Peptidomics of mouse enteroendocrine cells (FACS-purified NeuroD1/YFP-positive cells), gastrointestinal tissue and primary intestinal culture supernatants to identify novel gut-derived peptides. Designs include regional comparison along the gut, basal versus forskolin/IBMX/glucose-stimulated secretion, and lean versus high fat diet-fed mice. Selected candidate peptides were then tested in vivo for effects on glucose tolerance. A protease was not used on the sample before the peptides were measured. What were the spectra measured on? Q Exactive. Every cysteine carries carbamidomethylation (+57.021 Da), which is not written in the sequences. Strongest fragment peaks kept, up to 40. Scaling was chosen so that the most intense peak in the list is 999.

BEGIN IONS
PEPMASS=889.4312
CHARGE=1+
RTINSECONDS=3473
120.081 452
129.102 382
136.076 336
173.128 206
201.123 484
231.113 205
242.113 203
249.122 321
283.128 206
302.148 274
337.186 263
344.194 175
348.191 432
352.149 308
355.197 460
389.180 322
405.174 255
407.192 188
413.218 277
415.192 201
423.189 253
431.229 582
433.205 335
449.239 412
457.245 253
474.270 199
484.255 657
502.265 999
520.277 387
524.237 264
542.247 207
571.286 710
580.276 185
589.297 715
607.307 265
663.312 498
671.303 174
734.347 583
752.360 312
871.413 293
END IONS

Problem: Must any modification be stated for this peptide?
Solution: No modifications to list.

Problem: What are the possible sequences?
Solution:
#1 SLFTASYT (99%)

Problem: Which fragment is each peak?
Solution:
ion	m/z
y2	283.13
y5	542.25
b2	201.12
b3	348.19
b4	449.24
b5	520.28
b6	607.31
y3-18	352.15
y4-18	423.19
y5-18	524.24
y6-18	671.30
b4-18	431.23
b5-18	502.27
b6-18	589.30
b7-18	752.36
a2	173.13
p-18	871.41
internal FT-18	231.11
internal FT	249.12
internal FTAS	407.19
imm(F)	120.08
imm(Y)	136.08